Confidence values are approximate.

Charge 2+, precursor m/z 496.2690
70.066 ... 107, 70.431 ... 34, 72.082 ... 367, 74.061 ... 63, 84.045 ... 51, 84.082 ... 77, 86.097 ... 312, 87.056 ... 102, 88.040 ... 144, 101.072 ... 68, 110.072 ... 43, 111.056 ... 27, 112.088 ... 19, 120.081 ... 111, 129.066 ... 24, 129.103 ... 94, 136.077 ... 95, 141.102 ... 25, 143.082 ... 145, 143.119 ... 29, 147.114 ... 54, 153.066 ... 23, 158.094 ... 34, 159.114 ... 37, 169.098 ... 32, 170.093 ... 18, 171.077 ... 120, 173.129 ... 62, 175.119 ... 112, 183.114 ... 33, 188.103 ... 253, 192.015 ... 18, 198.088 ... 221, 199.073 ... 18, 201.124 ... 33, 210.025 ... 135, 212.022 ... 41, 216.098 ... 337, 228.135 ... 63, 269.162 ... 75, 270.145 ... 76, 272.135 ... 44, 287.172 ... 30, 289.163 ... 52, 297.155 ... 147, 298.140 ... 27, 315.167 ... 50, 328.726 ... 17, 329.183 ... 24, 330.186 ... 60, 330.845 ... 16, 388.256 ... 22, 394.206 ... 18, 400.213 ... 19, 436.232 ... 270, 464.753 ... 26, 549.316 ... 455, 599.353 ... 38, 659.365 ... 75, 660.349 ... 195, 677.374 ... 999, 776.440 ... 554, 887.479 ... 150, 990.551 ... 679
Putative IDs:
  NTVQIFNR	99%
Molecular formula: C43H70N14O13
Mass error: -1.2 ppm
Share of listed intensity explained: 66%
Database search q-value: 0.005
Protein match: Conserved repeat domain protein (Fjoh_3952, A5FCV7)
Position in protein: 3121-3128
Species: Flavobacterium johnsoniae
Neutral mass: 990.523 Da
Order not fixed by the main ion series: N1-T2
Explained peaks: 175.119: y(1), 289.163: y(2), 436.232: y(3), 549.316: y(4), 677.374: y(5), 776.440: y(6), 216.098: b(2), 315.167: b(3), 158.094: y(1)-17, 272.135: y(2)-17, 660.349: y(5)-17, 198.088: b(2)-18, 199.073: b(2)-17, 297.155: b(3)-18, 298.140: b(3)-17, 87.056: a(1), 188.103: a(2), 287.172: a(3), 173.129: int(TV-28), 183.114: int(TV-18), 201.124: int(TV), 228.135: int(VQ), 329.183: int(TVQ), 72.082: imm. V, 74.061: imm. T, 84.045: imm. Q-17, 86.097: imm. L/I, 101.072: imm. Q, 112.088: imm. R-17, 120.081: imm. F

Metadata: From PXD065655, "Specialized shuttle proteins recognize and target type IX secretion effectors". The analysed material came from Flavobacterium johnsoniae. Cells cross-linked with DSSO, lysed in DDM, anti-GFP agarose pull-down, short SDS-PAGE stacking, in-gel trypsin digest; nanoLC C18 50 cm, Q Exactive Plus, data-dependent top-10 HCD, label-free quantification. Proteins were proteolysed with trypsin. Measured on Q Exactive Plus. The software merged each recognised isotope cluster into one peak at charge 1.